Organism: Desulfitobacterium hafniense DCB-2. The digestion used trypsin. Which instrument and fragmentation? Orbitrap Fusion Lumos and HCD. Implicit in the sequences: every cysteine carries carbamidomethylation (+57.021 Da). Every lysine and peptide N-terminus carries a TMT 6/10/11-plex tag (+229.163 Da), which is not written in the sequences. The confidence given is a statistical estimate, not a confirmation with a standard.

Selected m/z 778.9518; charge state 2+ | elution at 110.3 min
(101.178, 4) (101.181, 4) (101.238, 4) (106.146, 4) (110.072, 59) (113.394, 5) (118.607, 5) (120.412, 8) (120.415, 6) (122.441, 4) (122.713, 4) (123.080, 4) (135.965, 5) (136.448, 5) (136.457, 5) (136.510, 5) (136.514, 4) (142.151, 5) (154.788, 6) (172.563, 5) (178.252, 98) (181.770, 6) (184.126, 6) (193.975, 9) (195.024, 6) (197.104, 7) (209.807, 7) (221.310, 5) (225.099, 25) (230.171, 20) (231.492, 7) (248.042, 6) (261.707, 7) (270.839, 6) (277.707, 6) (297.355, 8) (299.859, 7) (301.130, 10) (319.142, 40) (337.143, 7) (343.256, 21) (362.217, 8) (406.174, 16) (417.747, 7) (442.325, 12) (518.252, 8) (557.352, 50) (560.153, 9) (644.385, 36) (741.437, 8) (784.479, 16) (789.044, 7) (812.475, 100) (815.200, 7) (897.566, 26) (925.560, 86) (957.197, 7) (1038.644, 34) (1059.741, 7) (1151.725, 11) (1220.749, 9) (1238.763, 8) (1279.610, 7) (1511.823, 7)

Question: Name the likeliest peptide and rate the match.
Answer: LVDSPAIILSHY 0.99

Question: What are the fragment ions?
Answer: imm. H 110.072 | internal SH-CO 197.104 | internal SH 225.099 | cleaved tag 230.171 | y2-H2O 301.130 | y2 319.142 | b1 343.256 | y3 406.174 | b2 442.325 | b3 557.352 | b4 644.385 | b5 741.437 | a6 784.479 | b6 812.475 | a7 897.566 | b7 925.560 | b8 1038.644 | b9 1151.725 | b10-H2O 1220.749 | b10 1238.763